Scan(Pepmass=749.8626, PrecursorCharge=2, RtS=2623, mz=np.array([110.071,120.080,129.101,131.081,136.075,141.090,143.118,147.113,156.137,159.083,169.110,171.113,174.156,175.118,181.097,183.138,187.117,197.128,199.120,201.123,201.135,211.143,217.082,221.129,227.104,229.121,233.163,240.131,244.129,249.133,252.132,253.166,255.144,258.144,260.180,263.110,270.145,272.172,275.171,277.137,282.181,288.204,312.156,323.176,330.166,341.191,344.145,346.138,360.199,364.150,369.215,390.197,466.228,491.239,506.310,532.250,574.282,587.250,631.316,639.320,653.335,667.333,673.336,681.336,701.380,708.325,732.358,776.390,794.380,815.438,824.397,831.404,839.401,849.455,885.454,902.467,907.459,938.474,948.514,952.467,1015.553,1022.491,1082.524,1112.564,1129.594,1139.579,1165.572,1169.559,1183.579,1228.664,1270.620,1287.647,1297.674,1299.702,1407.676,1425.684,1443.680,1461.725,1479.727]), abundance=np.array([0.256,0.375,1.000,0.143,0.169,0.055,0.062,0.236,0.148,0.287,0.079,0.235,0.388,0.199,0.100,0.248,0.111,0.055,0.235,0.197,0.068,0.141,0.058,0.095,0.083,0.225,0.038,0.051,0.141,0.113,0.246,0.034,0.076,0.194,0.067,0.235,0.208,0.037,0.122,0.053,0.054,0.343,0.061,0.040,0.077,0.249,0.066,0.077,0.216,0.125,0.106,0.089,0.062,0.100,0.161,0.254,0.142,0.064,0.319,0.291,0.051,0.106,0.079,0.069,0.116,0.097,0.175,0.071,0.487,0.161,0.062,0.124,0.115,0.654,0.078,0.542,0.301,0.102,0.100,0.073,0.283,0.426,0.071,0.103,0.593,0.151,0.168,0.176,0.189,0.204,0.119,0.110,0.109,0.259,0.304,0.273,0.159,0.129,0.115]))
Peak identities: 794.380 -> y7+ | 1022.491 -> y9+ | 120.080 -> imm(F) | 631.316 -> y6+ | 907.459 -> y8+ | 532.250 -> y5+ | 229.121 -> b2+ | 360.199 -> y3+ | 175.118 -> y1+ | 201.123 -> a2+ | 1169.559 -> y10+ | 136.075 -> imm(Y) | 364.150 -> int(DTF) | 1270.620 -> y11+ | 330.166 -> b3+ | 346.138 -> int(DTF-H2O) | 312.156 -> b3-H2O+
Proposed sequence: IDTFDLYVGDGQR [confident]
Mods: none; Molecular formula: C66H99N17O23; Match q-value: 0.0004; Stretches of unproven order: I1-D2, G9-D10, G11-Q12

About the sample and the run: The enzyme used for digestion was trypsin.